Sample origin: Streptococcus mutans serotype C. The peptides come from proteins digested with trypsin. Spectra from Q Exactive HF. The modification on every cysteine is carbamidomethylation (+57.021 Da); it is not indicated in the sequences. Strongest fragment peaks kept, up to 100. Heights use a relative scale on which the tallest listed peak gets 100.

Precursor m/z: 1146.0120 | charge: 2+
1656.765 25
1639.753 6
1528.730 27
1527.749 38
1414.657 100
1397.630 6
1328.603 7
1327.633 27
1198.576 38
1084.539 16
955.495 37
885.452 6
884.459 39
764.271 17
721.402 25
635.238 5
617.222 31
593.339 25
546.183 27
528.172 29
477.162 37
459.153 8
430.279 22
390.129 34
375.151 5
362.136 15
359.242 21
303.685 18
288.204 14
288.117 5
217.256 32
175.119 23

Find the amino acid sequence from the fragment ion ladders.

Precursor m/z 1146.0120 at 2+ works out to 2290.009 Da neutral mass.

y series, read from the C-terminus, starting from water plus a proton (19.018):
y1 175.119: +156.101 = R
y2 288.204: +113.085 = L/I
y3 359.242: +71.038 = A
y4 430.279: +71.037 = A
y5 593.339: +163.060 = Y
y6 721.402: +128.063 = Q
y7 884.459: +163.057 = Y
y8 955.495: +71.036 = A
y9 1084.539: +129.044 = E
y10 1198.576: +114.037 = N
y11 1327.633: +129.057 = E
y12 1414.657: +87.024 = S
y13 1527.749: +113.092 = L/I
How far from the last y ion to MH+? 763.27 = an unresolved gap

Here is the b series, read from the N-terminus and starting from a proton (1.007):
b 390.129: +389.122 = an unresolved gap
b 477.162: +87.033 = S
b 635.238: +158.076 = maybe A + S, or G + T; order not shown
b 764.271: +129.033 = E

These steps get as far as [389.122]S[158.076]ELSENEAYQYAALR, leaving the gaps open. I and L are not distinguished.

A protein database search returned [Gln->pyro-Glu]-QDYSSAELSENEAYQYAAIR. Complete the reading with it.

Gap 389.122 -> [Gln->pyro-Glu]-QDY (389.122)
Gap 158.076 -> SA (158.069)
Total: 2290.003 Da calculated, 2290.009 Da from the precursor.

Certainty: secure
Peak assignments: 175.119: y1+, 288.204: y2+, 359.242: y3+, 430.279: y4+, 593.339: y5+, 721.402: y6+, 884.459: y7+, 955.495: y8+, 1084.539: y9+, 1198.576: y10+, 1327.633: y11+, 1414.657: y12+, 1527.749: y13+, 1656.765: y14+, 390.129: b3+, 477.162: b4+, 635.238: b6+, 764.271: b7+, 1397.630: y12-NH3+, 1639.753: y14-NH3+, 459.153: b4-H2O+, 546.183: b5-H2O+, 617.222: b6-H2O+, 362.136: a3+, 288.117: SAE internal, 375.151: SSAE internal